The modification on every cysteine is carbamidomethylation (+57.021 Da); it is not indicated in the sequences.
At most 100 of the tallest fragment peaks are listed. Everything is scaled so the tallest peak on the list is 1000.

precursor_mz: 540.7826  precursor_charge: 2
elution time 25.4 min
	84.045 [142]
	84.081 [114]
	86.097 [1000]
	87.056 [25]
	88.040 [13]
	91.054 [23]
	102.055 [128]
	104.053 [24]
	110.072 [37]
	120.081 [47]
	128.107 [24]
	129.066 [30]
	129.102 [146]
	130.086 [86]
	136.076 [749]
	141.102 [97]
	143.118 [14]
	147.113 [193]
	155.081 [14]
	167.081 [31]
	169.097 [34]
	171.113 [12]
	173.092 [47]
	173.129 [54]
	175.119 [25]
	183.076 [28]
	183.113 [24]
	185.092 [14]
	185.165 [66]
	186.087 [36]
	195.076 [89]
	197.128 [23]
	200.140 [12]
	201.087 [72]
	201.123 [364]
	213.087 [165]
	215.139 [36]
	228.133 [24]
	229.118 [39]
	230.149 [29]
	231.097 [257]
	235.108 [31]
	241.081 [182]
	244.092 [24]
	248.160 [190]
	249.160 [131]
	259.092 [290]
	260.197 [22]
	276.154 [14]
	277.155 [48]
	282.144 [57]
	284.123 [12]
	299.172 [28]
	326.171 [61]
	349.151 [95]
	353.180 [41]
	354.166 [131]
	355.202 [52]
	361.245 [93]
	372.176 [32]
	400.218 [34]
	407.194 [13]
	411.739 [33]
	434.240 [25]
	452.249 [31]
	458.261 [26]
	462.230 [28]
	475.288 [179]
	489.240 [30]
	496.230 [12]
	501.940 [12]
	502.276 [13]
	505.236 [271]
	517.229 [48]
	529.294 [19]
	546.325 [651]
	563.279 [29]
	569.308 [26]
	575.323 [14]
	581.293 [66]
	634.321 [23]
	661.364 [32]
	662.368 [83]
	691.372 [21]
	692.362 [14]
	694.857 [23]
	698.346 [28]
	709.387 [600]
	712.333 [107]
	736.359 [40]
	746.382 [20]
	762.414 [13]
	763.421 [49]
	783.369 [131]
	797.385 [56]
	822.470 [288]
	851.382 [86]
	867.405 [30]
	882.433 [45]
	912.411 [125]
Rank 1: EELYANLTK [high, 99%]
PTMs: none; Molecular formula: C48H77N11O17; Theoretical neutral mass: 1079.5499 Da; Mass error: +0.7 ppm; Matched intensity: 66%; Cleavages seen: 7 of 8; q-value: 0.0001; Taxon: Nezara viridula; Precursor neutral mass: 1079.551 Da; Order taken from the database: none
What each peak is: {"86.097": "immonium L/I", "136.076": "immonium Y", "546.325": "y5", "709.387": "y6", "259.092": "b2", "822.470": "y7", "231.097": "a2", "147.113": "y1", "248.160": "y2", "241.081": "b2-18", "475.288": "y4", "129.102": "y1-18", "84.045": "immonium E-18", "249.160": "internal-LY-28", "354.166": "b3-18", "102.055": "a1", "84.081": "immonium K-17", "349.151": "internal-YAN", "361.245": "y3", "130.086": "y1-17", "517.229": "b4-18", "277.155": "internal-LY", "215.139": "internal-LT", "186.087": "internal-AN", "400.218": "internal-ANLT", "411.739": "y7^2", "372.176": "b3", "235.108": "internal-YA", "230.149": "y2-18", "299.172": "internal-ANL", "458.261": "y4-17", "87.056": "immonium N", "228.133": "internal-NL", "197.128": "internal-LT-18", "691.372": "y6-18", "529.294": "y5-17", "692.362": "y6-17", "200.140": "internal-NL-28"}

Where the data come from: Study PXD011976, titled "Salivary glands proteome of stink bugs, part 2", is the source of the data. The sample was sourced from Nezara viridula. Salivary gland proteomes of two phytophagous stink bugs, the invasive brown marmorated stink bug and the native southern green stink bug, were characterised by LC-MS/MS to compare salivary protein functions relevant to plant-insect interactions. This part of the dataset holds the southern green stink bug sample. The sample: material: salivary glands; sex and stage: mature female; extract: soluble protein extract, trypsin digest. Protein cleavage by trypsin. Acquisition was done on Q Exactive Plus.